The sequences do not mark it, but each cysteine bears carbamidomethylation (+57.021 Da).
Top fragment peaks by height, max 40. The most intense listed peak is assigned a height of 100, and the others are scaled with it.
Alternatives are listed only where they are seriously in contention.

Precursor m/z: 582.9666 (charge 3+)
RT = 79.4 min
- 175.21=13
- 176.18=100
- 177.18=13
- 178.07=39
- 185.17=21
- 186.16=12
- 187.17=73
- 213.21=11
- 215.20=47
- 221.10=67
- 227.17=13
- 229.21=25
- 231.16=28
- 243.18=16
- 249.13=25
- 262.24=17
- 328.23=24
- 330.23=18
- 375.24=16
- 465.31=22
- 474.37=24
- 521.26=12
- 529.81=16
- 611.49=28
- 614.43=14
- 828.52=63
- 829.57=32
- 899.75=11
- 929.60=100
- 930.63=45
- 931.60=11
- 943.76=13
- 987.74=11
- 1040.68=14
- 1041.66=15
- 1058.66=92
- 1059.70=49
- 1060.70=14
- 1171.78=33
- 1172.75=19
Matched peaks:
175.21 y1 +R
262.24 y2 +S
375.24 y3 +L
474.37 y4 +V
611.49 y5 +H
828.52 y7 +GC
929.60 y8 +T
465.31 y8++
1058.66 y9 +E
529.81 y9++
1171.78 y10 +L
249.13 b2 +FT
231.16 b2-H2O
221.10 a2
829.57 y7 M+1
930.63 y8 M+1
1059.70 y9 M+1
1172.75 y10 M+1
Peptide call: FTLDVLETGCHVLSR - near certain, 99%
Modified residues: only the fixed ones
Precursor error: +0.5 ppm
Share of listed intensity explained: 57%
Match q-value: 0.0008
Stretches of unproven order: F1-T2, L3-V5, G9-C10

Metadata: Cleavage enzyme: trypsin. For these spectra the fragmentation method was HCD. Expect fragment mass errors of up to 0.5 m/z.